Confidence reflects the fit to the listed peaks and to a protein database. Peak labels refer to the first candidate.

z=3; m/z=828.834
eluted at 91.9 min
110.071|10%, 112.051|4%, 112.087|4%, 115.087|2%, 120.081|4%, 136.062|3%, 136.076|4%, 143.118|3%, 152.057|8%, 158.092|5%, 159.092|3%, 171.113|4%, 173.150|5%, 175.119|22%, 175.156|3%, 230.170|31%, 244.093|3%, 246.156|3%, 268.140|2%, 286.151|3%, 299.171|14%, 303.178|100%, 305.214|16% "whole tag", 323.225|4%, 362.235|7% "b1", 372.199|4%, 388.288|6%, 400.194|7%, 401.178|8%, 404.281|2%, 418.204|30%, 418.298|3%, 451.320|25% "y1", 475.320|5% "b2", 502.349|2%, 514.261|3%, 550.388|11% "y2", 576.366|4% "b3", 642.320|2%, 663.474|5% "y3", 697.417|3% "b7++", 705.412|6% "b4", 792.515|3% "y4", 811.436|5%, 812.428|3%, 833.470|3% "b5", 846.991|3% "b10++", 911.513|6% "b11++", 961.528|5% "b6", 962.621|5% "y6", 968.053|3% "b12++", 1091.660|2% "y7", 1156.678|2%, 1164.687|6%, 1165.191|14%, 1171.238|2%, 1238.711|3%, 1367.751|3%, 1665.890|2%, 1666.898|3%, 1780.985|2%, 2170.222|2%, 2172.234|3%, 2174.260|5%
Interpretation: (tmtpro)-GITEQQK(tmtpro)EGLEIVK(tmtpro)
Certainty: very high, 99%
Next best: none
Molecular formula: C92[13C]21H193N21[15N]6O33
Calculated mass: 2483.4781 Da
Bonds covered: 12 of 13
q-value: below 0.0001
Protein match: X-ray repair cross-complementing protein 5 (XRCC5, P13010)
Protein positions: 196-209
Observed mass: 2483.480 Da
Order not fixed by the main ion series: G9-L10

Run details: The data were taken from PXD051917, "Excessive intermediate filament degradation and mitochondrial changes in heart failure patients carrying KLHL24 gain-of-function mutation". Sample species: Homo sapiens. Proteins were cut into peptides with trypsin. The fragmentation method was HCD, and the measurements were made on Orbitrap Exploris 480.